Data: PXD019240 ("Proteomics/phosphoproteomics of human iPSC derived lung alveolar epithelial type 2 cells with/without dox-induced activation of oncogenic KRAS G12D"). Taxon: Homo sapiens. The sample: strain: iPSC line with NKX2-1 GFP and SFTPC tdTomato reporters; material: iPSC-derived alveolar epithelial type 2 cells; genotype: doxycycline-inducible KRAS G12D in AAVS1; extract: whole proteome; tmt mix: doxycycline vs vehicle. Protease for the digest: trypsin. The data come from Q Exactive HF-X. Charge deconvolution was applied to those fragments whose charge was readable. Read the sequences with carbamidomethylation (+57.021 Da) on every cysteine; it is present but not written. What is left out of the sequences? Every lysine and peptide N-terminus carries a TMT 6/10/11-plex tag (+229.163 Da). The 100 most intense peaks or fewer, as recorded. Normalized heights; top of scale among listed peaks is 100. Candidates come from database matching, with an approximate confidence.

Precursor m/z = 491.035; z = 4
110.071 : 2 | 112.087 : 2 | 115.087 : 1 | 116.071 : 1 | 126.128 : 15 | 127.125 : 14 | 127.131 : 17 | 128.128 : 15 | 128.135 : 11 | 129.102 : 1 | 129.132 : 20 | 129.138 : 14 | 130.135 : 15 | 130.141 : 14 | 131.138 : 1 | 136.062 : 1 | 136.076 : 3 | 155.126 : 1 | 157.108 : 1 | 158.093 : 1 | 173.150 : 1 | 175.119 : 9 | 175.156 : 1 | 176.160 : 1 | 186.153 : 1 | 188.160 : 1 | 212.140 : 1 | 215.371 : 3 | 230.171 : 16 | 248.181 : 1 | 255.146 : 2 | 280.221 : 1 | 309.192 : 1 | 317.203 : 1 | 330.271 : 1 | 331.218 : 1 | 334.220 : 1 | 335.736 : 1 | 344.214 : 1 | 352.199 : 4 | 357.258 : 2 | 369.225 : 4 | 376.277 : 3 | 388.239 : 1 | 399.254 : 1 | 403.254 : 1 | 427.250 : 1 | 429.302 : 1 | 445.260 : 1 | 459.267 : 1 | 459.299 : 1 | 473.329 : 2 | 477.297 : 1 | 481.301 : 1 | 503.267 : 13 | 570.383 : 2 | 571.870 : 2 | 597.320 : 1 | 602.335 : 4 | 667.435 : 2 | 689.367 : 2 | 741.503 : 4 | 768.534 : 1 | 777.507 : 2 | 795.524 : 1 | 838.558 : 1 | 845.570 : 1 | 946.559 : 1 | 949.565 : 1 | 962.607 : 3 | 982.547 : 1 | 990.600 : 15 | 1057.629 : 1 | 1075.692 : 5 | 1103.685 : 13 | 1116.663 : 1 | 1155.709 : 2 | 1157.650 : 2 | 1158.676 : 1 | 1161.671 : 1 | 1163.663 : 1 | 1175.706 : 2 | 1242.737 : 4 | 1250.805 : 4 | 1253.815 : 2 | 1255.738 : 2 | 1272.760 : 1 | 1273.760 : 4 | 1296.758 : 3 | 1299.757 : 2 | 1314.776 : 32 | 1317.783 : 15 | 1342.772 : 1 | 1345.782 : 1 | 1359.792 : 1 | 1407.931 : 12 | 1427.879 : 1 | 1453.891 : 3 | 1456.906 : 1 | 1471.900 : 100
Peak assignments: 175.119 y1 +R, 331.218 y2 +R, 1175.706 y8, 1272.760 y9 +P, 1359.792 y10 +S, 317.203 b1 +S, 388.239 b2 +A, 503.267 b3 +D, 602.335 b4 +V, 689.367 b5 +S, 157.108 y1-H2O, 158.093 y1-NH3, 1057.629 y7-NH3, 1158.676 y8-NH3, 1255.738 y9-NH3, 1342.772 y10-NH3, 112.087 imm(R-NH3), 230.171 tag ion, 126.128 reporter, 127.125 reporter, 127.131 reporter, 128.128 reporter, 128.135 reporter, 129.132 reporter, 129.138 reporter, 130.135 reporter, 130.141 reporter, 131.138 reporter
Best hit: SADVSPTTEGVKRR (0.90)
Chemical formula: C77[13C]8H147N23[15N]2O27; Theoretical neutral mass: 1960.1107 Da; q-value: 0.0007; Protein: Tripartite motif-containing protein 2 (TRIM2, Q9C040); Protein positions: 424-437; Taxon: Homo sapiens; Residues whose order the peaks leave open: T7-K12